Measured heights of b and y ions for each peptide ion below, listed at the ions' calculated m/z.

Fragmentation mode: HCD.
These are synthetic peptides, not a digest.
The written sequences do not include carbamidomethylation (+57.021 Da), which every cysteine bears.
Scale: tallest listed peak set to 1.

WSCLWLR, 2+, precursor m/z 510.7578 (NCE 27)
175.119 [0.240] = y1; 274.119 [0.190] = b2; 288.203 [0.360] = y2; 374.202 [0.070] = y5 2+; 417.718 [0.010] = y6 2+;
434.149 [0.050] = b3; 474.282 [0.430] = y3; 547.233 [0.030] = b4; 587.366 [0.350] = y4; 747.397 [0.850] = y5;
834.429 [1.000] = y6

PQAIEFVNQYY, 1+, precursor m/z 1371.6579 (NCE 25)
226.119 [0.110] = b2; 297.156 [0.280] = b3; 410.240 [0.430] = b4; 473.203 [0.030] = y3; 539.282 [0.510] = b5;
587.246 [0.070] = y4; 686.351 [0.840] = b6; 785.419 [1.000] = b7; 833.383 [0.130] = y6; 899.462 [0.420] = b8;
962.425 [0.120] = y7; 1027.521 [0.700] = b9; 1075.510 [0.040] = y8; 1146.547 [0.050] = y9; 1190.584 [0.530] = b10

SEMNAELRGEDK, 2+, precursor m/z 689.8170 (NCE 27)
147.113 [0.190] = y1; 217.082 [0.510] = b2; 262.140 [0.360] = y2; 348.122 [0.090] = b3; 391.182 [0.020] = y3;
448.204 [0.110] = y4; 459.238 [0.020] = y8 2+; 462.165 [0.070] = b4; 516.259 [0.170] = y9 2+; 533.202 [0.100] = b5;
581.780 [1.000] = y10 2+; 604.305 [0.140] = y5; 616.764 [0.020] = b11 2+; 646.301 [0.160] = y11 2+; 662.245 [0.040] = b6;
717.389 [0.240] = y6; 846.432 [0.280] = y7; 917.469 [0.270] = y8; 931.430 [0.080] = b8; 988.452 [0.020] = b9;
1031.512 [0.360] = y9; 1117.494 [0.320] = b10; 1162.552 [0.250] = y10; 1232.521 [0.240] = b11

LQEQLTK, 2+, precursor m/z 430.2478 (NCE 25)
147.113 [0.070] = y1; 242.150 [0.370] = b2; 248.160 [0.110] = y2; 361.245 [0.060] = y3; 371.193 [0.040] = b3;
373.706 [0.110] = y6 2+; 489.303 [0.080] = y4; 499.251 [0.020] = b4; 612.335 [0.020] = b5; 618.346 [1.000] = y5;
713.383 [0.010] = b6; 746.404 [0.400] = y6

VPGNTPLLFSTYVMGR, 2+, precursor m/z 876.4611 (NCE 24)
197.128 [0.160] = b2; 368.193 [0.120] = b4; 469.241 [0.320] = b5; 642.344 [0.170] = y11 2+; 792.461 [0.130] = b8;
813.392 [0.270] = y7; 826.927 [1.000] = y15 2+; 960.461 [0.340] = y8; 1073.545 [0.170] = y9; 1283.682 [0.920] = y11;
1555.794 [0.160] = y14

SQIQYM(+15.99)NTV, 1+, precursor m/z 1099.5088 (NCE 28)
216.098 [1.000] = b2; 329.182 [0.510] = b3; 333.177 [0.220] = y3; 457.241 [0.640] = b4; 480.212 [0.440] = y4;
620.304 [0.710] = b5; 643.276 [0.740] = y5; 767.339 [0.620] = b6; 771.334 [0.310] = y6; 881.382 [0.260] = b7;
884.418 [0.240] = y7; 982.430 [0.350] = b8

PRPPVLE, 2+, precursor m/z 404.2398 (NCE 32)
148.060 [0.180] = y1; 224.637 [0.020] = b4 2+; 254.161 [0.140] = b2; 261.145 [0.060] = y2; 274.171 [0.090] = b5 2+;
330.713 [0.040] = b6 2+; 351.214 [0.020] = b3; 355.713 [0.030] = y6 2+; 457.266 [0.050] = y4; 547.335 [0.250] = b5;
660.419 [0.070] = b6; 710.420 [1.000] = y6

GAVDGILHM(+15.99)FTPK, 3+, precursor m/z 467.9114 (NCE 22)
129.066 [0.130] = b2; 228.134 [0.070] = b3; 244.166 [0.050] = y2; 445.234 [0.100] = y7 2+; 530.286 [0.330] = y9 2+;
579.784 [0.050] = b11 2+; 587.800 [0.980] = y10 2+; 637.334 [1.000] = y11 2+; 639.317 [0.040] = y5; 776.376 [0.060] = y6;
889.460 [0.040] = y7

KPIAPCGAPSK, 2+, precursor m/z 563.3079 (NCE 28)
147.113 [0.110] = y1; 226.155 [0.220] = b2; 234.145 [0.060] = y2; 331.198 [0.540] = y3; 339.239 [0.220] = b3;
358.673 [0.050] = y7 2+; 394.192 [0.040] = y8 2+; 398.213 [0.020] = b8 2+; 402.235 [0.040] = y4; 410.276 [0.420] = b4;
446.739 [0.030] = b9 2+; 459.256 [0.050] = y5; 490.255 [0.030] = b10 2+; 499.260 [1.000] = y10 2+; 619.287 [0.040] = y6;
716.340 [0.940] = y7; 724.381 [0.040] = b7; 787.377 [0.660] = y8; 795.418 [0.430] = b8; 892.471 [0.010] = b9;
900.461 [0.440] = y9; 979.503 [0.100] = b10; 997.514 [0.900] = y10